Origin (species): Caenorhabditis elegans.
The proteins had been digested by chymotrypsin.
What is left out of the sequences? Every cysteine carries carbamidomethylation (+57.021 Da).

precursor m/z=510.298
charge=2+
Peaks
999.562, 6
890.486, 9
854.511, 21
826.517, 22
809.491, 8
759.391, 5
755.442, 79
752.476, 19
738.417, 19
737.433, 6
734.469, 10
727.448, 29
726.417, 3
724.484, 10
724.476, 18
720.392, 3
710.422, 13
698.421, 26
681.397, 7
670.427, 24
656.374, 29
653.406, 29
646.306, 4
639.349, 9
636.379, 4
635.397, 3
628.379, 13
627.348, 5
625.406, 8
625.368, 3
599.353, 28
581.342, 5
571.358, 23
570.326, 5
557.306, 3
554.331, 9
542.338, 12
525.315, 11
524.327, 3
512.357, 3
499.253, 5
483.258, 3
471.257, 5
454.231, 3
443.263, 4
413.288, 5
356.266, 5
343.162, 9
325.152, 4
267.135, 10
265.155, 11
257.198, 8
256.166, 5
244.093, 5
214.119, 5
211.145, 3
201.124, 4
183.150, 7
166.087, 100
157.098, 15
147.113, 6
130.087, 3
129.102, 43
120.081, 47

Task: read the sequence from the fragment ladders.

Since the precursor at m/z 510.298 has charge 2+, its neutral mass is 1018.581 Da.

b-ion series, N-terminus onward, starting at 1.007 (a proton):
b2 257.198: +256.191 = perhaps K + K
b(n) 599.353: +342.155 = residues not identified by this step
b(n) 698.421: +99.068 = V
b(n) 755.442: +57.021 = G
b(n) 854.511: +99.069 = V
The last b ion falls 147.07 short of MH+ minus water, which corresponds to F

Sequence with mass gaps: (256.191 Da)(342.155 Da)VGVF.

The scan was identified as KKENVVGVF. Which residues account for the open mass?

Gap 256.191 -> KK (256.190)
Gap 342.155 -> ENV (342.154)
The whole peptide comes to 1018.581 Da, against 1018.581 measured.

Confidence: 99%
Explained peaks: {"166.09": "y1", "755.44": "b7", "120.08": "immonium F", "129.10": "internal-VG-CO", "727.45": "a7", "599.35": "b5", "698.42": "b6", "670.43": "a6", "571.36": "a5", "826.52": "a8", "854.51": "b8", "738.42": "b7-NH3", "157.10": "internal-VG", "265.16": "y2", "343.16": "internal-ENV", "257.20": "b2", "681.40": "b6-NH3", "737.43": "b7-H2O", "471.26": "internal-KENV", "581.34": "b5-H2O", "244.09": "internal-EN", "256.17": "internal-VVG", "214.12": "internal-NV", "325.15": "internal-ENV-H2O", "483.26": "b4-NH3"}